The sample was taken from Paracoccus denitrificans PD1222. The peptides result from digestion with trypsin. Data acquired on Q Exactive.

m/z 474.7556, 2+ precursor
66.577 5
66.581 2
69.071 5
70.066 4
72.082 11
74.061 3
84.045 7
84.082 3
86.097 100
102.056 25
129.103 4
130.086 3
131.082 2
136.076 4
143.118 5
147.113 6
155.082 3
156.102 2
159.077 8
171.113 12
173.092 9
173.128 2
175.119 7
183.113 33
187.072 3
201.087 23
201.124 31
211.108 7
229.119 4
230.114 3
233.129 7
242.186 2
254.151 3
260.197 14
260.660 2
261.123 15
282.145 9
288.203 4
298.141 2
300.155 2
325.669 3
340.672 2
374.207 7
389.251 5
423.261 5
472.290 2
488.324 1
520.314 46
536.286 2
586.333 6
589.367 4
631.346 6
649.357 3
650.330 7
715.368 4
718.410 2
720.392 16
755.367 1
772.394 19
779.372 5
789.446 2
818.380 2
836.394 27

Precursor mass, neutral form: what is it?
Applying (m/z − 1.00728) × 2 yields 947.497 Da.

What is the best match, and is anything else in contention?
EVAEPYLK
Estimated confidence: almost certain
Alternatives: -

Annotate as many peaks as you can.
147.113  y1
260.197  y2
423.261  y3
520.314  y4
260.660  y4^2
649.357  y5
720.392  y6
229.119  b2
300.155  b3
129.103  y1-H2O
130.086  y1-NH3
242.186  y2-H2O
631.346  y5-H2O
211.108  b2-H2O
282.145  b3-H2O
102.056  a1
201.124  a2
173.092  int(AE-CO)
201.087  int(AE)
233.129  int(PY-CO)
261.123  int(PY)
298.141  int(AEP)
374.207  int(PYL)
70.066  immonium P
72.082  immonium V
84.045  immonium E-H2O
84.082  immonium K-NH3
86.097  immonium L/I
136.076  immonium Y
Likely also present: IGENM[Oxidation]TLR, 2+, precursor 475.24. Ions: b2 171.113, y1 175.119, y2 288.203, y3 389.251, y4 536.286, y5 650.330, y6 779.372, y7 836.394